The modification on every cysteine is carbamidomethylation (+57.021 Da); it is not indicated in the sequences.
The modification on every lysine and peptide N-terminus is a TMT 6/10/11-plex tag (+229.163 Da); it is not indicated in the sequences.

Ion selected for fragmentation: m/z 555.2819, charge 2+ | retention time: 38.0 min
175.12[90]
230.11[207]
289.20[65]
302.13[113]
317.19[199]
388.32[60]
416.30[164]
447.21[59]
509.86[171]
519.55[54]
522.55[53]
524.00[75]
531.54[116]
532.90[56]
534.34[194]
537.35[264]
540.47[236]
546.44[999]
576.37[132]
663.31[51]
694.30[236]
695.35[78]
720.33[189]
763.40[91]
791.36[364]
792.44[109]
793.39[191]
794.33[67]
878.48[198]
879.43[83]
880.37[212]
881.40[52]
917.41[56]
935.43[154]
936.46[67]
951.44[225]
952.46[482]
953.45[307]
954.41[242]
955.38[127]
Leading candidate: SVCSGASGR [0.99]
Modifications: only the fixed ones
Elemental formula: C40[13C]4H77N14[15N]O16S
Calculated monoisotopic mass: 1108.5498 Da
Intensity explained: 58%
Cleavages seen: 8 of 8
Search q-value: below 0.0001
Protein: Rho GTPase-activating protein 23 (ARHGAP23, Q9P227)
Protein positions: 1259-1267
Species: Homo sapiens
Order not fixed by the main ion series: none
Labelled peaks: 175.12 (y1+), 289.20 (a1+), 302.13 (y3-NH3+), 317.19 (b1+), 388.32 (a2+), 416.30 (b2+), 447.21 (y5+), 534.34 (y6+), 546.44 (precursor-H2O++), 576.37 (b3+), 663.31 (b4+), 694.30 (y7+), 695.35 (y7+ M+1), 720.33 (b5+), 763.40 (a6+), 791.36 (b6+), 792.44 (b6+ M+1), 793.39 (y8+), 794.33 (y8+ M+1), 878.48 (b7+), 879.43 (b7+ M+1), 917.41 (b8-H2O+), 935.43 (b8+), 936.46 (b8+ M+1)

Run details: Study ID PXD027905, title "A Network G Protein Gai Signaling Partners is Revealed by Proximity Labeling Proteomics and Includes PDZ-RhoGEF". Sample source (organism): Homo sapiens. Digestion was done with trypsin. Note that the data were acquired on Orbitrap Fusion with CID fragmentation. Fragment m/z values are accurate only to about 0.5.